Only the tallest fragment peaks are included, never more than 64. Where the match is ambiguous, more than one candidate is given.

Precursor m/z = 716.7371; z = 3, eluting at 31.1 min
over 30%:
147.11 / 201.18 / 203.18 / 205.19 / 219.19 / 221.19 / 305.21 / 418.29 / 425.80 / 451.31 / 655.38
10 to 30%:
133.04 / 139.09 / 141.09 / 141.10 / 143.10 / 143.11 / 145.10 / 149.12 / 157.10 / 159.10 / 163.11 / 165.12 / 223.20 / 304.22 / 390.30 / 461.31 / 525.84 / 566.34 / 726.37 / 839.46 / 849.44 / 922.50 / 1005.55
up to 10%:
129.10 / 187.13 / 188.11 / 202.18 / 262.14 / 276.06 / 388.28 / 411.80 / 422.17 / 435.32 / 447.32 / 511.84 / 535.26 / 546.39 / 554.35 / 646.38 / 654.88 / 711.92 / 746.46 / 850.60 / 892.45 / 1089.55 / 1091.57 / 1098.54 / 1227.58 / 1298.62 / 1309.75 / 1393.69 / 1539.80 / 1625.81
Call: [+304.2054]-LK[+304.2054]AEGSDLC[+57.0215]DK[+304.2054]
Reliability: 0.99
PTMs: an iTRAQ 8-plex tag on the N-terminus, an iTRAQ 8-plex tag on K2, carbamidomethylation on C9 and an iTRAQ 8-plex tag on K11
Chemical formula: C71[13C]21H158N23[15N]3O29S
Mass error: -6.0 ppm
Backbone bonds with an ion: 9 of 10
Precursor neutral mass: 2147.189 Da
Order not fixed by the main ion series: S6-D7
Labelled peaks:
655.38  b7²⁺
418.29  b1
451.31  y1
425.80  b2²⁺
726.37  y3
461.31  b3²⁺
525.84  b4²⁺
566.34  y2
133.04  imm. C(cam)
839.46  y4
849.44  b10²⁺
390.30  a1
1098.54  y7
1298.62  y9
1309.75  b7
850.60  b2
646.38  b7-H2O²⁺
711.92  b8²⁺
554.35  b5²⁺
1227.58  y8

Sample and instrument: The material is from Capra hircus. Experimental condition: strain: Anhui white goat; material: ovary; itraq mix: prepubertal and pubertal ovaries. Proteolysis was carried out with trypsin. Spectra from Q Exactive HF.